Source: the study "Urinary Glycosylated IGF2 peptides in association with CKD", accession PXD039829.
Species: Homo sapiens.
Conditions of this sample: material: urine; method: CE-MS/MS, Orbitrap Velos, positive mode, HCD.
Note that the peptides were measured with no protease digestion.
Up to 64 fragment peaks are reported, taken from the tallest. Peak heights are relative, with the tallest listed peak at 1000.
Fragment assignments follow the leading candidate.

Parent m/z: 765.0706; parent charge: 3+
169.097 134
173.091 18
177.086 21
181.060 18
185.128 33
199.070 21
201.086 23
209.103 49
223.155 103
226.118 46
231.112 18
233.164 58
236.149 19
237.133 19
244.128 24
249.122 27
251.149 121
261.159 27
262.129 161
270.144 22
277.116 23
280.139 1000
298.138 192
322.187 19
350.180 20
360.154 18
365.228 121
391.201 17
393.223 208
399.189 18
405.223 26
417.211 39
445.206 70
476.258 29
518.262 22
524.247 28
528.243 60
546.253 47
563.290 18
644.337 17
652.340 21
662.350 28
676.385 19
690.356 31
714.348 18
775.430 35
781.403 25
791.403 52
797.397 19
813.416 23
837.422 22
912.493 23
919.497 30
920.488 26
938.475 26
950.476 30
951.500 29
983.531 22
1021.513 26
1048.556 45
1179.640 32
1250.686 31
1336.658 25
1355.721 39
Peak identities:
y2 177.086
y9 951.500
y9++ 476.258
y13 1355.721
b3 280.139
b4 393.223
b7 690.356
b8 837.422
b9 938.475
b10++ 518.262
y6-H2O 662.350
y7-H2O 775.430
b3-H2O 262.129
a4 365.228
int PA 169.097
int AE-CO 173.091
int LA 185.128
int AE 201.086
int AH 209.103
int HL-CO 223.155
int FT-H2O 231.112
int FL-CO 233.164
int VH 237.133
int DK 244.128
int FT 249.122
int HL 251.149
int FL 261.159
int TPA 270.144
int EF 277.116
int PAE 298.138
int AHL 322.187
int PAVH 405.223
int FTPA 417.211
int PAEF 445.206
int PAEFT 546.253
int PAVHAS 563.290
Best hit: AAHLPAEFTPAVHASLDKFLAS, probable, 90%
Modifications: none
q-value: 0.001
Taxon: Homo sapiens